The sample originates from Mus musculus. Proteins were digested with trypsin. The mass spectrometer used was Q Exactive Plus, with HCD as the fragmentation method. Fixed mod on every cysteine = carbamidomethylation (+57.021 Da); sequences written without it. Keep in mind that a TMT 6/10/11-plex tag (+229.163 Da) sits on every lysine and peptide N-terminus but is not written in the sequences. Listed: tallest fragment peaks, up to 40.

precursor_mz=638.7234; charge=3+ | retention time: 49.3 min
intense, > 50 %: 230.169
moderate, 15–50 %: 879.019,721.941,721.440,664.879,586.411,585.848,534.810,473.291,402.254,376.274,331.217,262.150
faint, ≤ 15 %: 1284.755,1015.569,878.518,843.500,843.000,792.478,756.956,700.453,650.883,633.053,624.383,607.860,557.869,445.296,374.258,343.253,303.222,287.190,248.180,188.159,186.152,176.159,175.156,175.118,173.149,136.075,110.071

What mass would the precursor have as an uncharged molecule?
1913.148 Da; that is (m/z − 1.00728) times 3.

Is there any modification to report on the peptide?
The answer is no.

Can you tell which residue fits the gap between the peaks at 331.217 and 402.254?
The spacing of 71.037 matches alanine (A), whose residue mass is 71.037.

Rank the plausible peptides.
TAAPTEGKNPLK
Estimated probability: 99%
Next best: none found

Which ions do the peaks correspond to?
230.169 → tag ion
473.291 → b3
376.274 → y1
586.411 → y3
402.254 → b2
721.941 → y9++ iso1
331.217 → b1
721.440 → y9++
664.879 → b9++
557.869 → y6++
633.053 → precursor-NH3+++
445.296 → a3
700.453 → y4
607.860 → b8++
756.956 → y10++
303.222 → a1
792.478 → y11++
374.258 → a2

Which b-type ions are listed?
b1, b2, b3, b8 and b9.